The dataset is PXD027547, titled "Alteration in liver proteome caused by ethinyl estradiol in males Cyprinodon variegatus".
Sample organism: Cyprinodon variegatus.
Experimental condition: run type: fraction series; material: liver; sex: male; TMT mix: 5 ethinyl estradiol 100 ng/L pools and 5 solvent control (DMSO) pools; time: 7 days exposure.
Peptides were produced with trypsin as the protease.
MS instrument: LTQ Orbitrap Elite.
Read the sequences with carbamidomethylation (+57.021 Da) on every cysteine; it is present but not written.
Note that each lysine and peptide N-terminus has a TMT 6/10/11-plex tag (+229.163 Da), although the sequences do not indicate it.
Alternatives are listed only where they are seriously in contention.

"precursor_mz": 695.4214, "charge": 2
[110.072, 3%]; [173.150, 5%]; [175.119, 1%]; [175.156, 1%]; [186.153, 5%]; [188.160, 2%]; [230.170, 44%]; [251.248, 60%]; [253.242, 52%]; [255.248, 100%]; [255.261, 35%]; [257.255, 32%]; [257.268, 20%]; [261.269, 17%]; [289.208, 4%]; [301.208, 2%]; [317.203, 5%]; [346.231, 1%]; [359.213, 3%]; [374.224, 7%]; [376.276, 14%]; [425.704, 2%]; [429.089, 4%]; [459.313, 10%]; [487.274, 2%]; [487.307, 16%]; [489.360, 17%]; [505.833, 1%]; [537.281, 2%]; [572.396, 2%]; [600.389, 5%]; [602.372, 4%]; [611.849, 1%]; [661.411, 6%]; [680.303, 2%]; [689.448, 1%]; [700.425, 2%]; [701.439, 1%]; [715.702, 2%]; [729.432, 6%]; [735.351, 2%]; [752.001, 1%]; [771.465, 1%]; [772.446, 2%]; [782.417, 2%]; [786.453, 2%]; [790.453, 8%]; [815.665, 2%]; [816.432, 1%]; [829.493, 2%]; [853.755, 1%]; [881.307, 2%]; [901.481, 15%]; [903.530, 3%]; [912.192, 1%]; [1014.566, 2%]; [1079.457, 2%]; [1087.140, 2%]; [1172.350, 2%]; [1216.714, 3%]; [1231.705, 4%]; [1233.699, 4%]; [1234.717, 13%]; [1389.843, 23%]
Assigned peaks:
* 230.170 = cleaved tag
* 289.208 = a1
* 317.203 = b1
* 346.231 = a2
* 374.224 = b2
* 376.276 = y1
* 459.313 = a3
* 487.307 = b3
* 489.360 = y2
* 572.396 = a4
* 600.389 = b4
* 661.411 = y4
* 701.439 = a5
* 729.432 = b5
* 772.446 = y5-H2O
* 786.453 = b6
* 790.453 = y5
* 901.481 = b7
* 903.530 = y6
* 1014.566 = b8
* 1389.843 = precursor
Putative peptide: SGLIEGDLK
How sure: 0.99
Runners-up: none
Formula: C56[13C]8H110N12[15N]2O19
Backbone bonds with an ion: 8 of 8
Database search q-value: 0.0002